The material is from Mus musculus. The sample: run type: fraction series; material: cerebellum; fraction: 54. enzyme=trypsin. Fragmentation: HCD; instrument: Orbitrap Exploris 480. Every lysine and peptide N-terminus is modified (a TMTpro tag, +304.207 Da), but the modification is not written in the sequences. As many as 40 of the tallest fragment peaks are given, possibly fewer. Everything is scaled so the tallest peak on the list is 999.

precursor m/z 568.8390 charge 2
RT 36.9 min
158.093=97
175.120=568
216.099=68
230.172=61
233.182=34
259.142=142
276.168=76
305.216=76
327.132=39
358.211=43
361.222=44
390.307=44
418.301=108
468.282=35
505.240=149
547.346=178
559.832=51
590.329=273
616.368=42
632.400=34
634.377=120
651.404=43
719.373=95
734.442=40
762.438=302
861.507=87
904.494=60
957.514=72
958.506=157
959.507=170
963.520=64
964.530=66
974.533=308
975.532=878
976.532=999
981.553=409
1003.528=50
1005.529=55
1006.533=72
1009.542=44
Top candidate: LESQVTR
Assignment confidence: 0.99
Formula: C42[13C]7H86N12[15N]2O16
Matched intensity: 37%
Bond coverage: 6 of 6
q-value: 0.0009
Observed mass: 1135.663 Da
Peaks accounted for:
ion	m/z
y1	175.120
b4	762.438
y5	590.329
b2	547.346
y2-17	259.142
b3	634.377
b1	418.301
y1-17	158.093
y6	719.373
b5	861.507
cleaved tag	305.216
y2	276.168
precursor-18^2	559.832
a1	390.307
y3-17	358.211
b3-18	616.368
a4	734.442